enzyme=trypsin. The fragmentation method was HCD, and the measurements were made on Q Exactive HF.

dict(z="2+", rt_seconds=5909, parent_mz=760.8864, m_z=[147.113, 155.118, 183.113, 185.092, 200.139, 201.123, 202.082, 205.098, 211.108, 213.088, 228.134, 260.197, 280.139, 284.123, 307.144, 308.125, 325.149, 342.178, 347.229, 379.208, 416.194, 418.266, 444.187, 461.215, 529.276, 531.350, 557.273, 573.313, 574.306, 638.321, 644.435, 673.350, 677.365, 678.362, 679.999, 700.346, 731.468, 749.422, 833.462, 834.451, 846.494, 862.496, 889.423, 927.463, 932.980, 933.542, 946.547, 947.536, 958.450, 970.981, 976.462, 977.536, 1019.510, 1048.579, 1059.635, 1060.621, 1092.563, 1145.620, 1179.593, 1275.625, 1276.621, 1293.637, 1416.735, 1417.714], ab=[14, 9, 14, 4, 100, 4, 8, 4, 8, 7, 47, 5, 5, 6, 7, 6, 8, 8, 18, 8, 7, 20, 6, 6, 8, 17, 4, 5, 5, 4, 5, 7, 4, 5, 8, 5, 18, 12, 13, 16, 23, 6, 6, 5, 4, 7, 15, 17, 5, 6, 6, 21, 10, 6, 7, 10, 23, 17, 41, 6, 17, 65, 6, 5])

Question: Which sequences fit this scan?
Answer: NLNSDMDSILASLK (99%)

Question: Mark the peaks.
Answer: 147.113 [y1], 260.197 [y2], 347.229 [y3], 418.266 [y4], 531.350 [y5], 644.435 [y6], 731.468 [y7], 846.494 [y8], 977.536 [y9], 1092.563 [y10], 1179.593 [y11], 1293.637 [y12], 228.134 [b2], 342.178 [b3], 1275.625 [y12-H2O], 1276.621 [y12-NH3], 638.321 [y12-H2O(2+)], 211.108 [b2-NH3], 325.149 [b3-NH3], 200.139 [a2], 183.113 [internal SI-H2O], 201.123 [internal SI], 202.082 [internal NS]
Further peaks fit a co-eluting peptide: AAHVFFTDSC[Carbamidomethyl]PDALFNELVK (3+), giving 280.139 [b3], 379.208 [b4], 673.350 [b6], 749.422 [y6], 889.423 [b8], 933.542 [y8], 1145.620 [y10]